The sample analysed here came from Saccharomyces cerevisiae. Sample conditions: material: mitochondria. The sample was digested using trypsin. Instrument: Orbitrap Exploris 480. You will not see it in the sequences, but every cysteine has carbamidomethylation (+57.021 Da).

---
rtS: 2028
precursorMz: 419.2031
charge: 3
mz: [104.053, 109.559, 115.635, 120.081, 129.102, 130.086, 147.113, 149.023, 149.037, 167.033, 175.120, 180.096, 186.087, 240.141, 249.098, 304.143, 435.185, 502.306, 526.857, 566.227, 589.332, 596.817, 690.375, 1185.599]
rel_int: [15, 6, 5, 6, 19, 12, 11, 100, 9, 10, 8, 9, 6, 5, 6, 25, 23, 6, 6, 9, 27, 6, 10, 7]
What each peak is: 104.053: Imm-M; 129.102: y1-H2O; 130.086: y1-NH3; 147.113: y1; 304.143: b2; 435.185: b3; 502.306: y5; 566.227: b4; 589.332: y6; 690.375: y7
First choice: RM(+15.99)MMTSGQAVK
Confidence in the match: 0.90
Not ruled out: RMM(+15.99)MTSGQAVK, probability 0.05
Formula: C49H90N16O16S3 | Explained intensity: 45% | Cleavages seen: 6 of 10 | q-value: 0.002 | Neutral mass: 1254.587 Da | Order not shown by the fragments: R1-M2, G7-V10